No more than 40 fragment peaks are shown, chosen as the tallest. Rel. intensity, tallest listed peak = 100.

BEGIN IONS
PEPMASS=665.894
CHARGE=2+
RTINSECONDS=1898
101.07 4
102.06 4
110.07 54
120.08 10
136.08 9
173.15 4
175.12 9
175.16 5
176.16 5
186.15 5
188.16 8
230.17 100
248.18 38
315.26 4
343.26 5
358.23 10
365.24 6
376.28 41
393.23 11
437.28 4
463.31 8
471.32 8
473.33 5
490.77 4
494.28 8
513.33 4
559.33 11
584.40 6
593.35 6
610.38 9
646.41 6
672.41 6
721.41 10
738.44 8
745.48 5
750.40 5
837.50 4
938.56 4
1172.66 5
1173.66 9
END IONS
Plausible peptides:
  (+229.16)-YTVQFSK(+229.16) (99%)
Mods: a TMT 6/10/11-plex tag on the N-terminus and a TMT 6/10/11-plex tag on K7
Explained intensity: 51%
Bonds covered: 6 of 6
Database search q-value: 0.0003
Organism: Homo sapiens
Residues the ladder does not order: none
Assignments:
376.28,y1+
463.31,y2+
610.38,y3+
738.44,y4+
837.50,y5+
938.56,y6+
393.23,b1+
494.28,b2+
593.35,b3+
721.41,b4+
365.24,a1+
101.07,Q immonium
120.08,F immonium
136.08,Y immonium
230.17,tag ion

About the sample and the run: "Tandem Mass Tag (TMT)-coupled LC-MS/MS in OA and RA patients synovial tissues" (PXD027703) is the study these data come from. The material is from Homo sapiens. Sample details: run type: fraction series; material: synovial tissue; mixed groups: rheumatoid arthritis pools and osteoarthritis pools; extract: high pH reversed-phase peptide fraction. Digestion: trypsin. Fragmentation by HCD; spectra measured on Q Exactive.